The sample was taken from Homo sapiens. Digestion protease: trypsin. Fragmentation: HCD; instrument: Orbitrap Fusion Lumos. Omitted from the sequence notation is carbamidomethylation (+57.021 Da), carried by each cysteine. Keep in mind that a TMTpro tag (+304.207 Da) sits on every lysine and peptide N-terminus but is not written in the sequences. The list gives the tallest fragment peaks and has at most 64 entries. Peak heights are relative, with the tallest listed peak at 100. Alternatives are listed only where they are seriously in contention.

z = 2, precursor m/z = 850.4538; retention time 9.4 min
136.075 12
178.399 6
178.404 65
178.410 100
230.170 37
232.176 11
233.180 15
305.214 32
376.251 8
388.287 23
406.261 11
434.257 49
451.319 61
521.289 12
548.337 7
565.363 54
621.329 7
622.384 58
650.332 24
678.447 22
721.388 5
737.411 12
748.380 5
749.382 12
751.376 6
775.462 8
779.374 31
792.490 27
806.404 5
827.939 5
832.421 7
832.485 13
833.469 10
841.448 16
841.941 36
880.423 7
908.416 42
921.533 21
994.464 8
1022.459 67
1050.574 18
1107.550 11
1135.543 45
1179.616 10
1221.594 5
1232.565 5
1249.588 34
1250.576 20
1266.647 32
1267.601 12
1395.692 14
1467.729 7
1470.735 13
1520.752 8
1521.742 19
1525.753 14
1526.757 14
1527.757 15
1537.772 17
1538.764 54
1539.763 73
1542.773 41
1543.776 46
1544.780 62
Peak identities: 451.319 y1 +K, 565.363 y2 +N, 678.447 y3 +L, 792.490 y4 +N, 921.533 y5 +E, 1050.574 y6 +E, 1179.616 y7 +E, 1266.647 y8 +S, 434.257 b1 +E, 521.289 b2 +S, 650.332 b3 +E, 779.374 b4 +E, 908.416 b5 +E, 1022.459 b6 +N, 1135.543 b7 +L, 1249.588 b8 +N, 548.337 y2-NH3, 775.462 y4-NH3, 1232.565 b8-NH3, 406.261 a1, 751.376 a4, 880.423 a5, 994.464 a6, 1107.550 a7, 1221.594 a8, 841.448 prec-H2O^2+, 841.941 prec-NH3^2+, 305.214 tag ion
Peptide: ESEEENLNK
Conf.: 99%
Chemical formula: C59[13C]14H120N14[15N]4O27
Error: +0.5 ppm
Share of listed intensity explained: 45%
Backbone bonds with an ion: 8 of 8
Protein: Double-stranded RNA-binding protein Staufen homolog 1 (STAU1, O95793)
Position in protein: 175-183
Species: Homo sapiens
Measured neutral mass: 1698.893 Da
Order not shown by the fragments: none